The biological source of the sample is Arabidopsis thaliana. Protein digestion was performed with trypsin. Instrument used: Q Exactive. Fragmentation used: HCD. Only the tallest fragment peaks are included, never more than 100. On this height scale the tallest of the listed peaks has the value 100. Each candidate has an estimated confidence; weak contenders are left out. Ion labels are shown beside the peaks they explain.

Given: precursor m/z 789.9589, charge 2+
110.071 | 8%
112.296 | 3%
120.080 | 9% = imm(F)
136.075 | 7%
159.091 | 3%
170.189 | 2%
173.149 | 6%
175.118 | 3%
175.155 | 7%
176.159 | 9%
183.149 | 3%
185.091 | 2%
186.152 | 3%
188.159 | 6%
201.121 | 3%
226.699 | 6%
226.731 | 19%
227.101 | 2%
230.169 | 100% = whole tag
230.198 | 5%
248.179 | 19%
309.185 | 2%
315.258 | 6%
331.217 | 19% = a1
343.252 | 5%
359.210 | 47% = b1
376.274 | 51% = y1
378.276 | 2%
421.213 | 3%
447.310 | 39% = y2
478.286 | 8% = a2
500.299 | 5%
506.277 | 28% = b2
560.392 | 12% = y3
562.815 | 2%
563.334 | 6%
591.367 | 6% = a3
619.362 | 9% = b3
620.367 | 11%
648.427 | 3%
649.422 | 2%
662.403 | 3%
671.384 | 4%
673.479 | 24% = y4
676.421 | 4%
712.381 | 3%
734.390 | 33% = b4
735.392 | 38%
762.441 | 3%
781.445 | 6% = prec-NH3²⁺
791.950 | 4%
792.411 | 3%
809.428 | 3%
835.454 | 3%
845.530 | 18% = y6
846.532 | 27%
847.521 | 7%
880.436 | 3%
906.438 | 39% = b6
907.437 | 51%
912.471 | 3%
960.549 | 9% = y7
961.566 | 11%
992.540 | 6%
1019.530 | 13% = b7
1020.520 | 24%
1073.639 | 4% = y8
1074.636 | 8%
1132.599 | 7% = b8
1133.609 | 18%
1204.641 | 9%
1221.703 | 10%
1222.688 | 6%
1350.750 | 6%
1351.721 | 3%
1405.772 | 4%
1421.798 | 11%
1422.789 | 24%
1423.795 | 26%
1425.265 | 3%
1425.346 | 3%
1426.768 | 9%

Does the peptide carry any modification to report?
Modified: yes (a TMT 6/10/11-plex tag on the N-terminus, deamidation on N4 and a TMT 6/10/11-plex tag on K10).

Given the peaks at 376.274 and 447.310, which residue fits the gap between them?
The gap is 71.036, which matches alanine (A), residue mass 71.037.

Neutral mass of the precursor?
With 1.00728 as the proton mass, (m/z − 1.00728) × 2 = 1577.903 Da.

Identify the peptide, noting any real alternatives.
(+229.16)-EFLN(+0.98)GDLIAK(+229.16)
Confidence: secure, 99%

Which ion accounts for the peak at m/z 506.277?
The ion observed at m/z 506.277 is b2. It represents the first 2 residues (EF), charge 1+.

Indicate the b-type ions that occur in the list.
b1, b2, b3, b4, b6, b7 and b8.

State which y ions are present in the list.
y1, y2, y3, y4, y6, y7 and y8.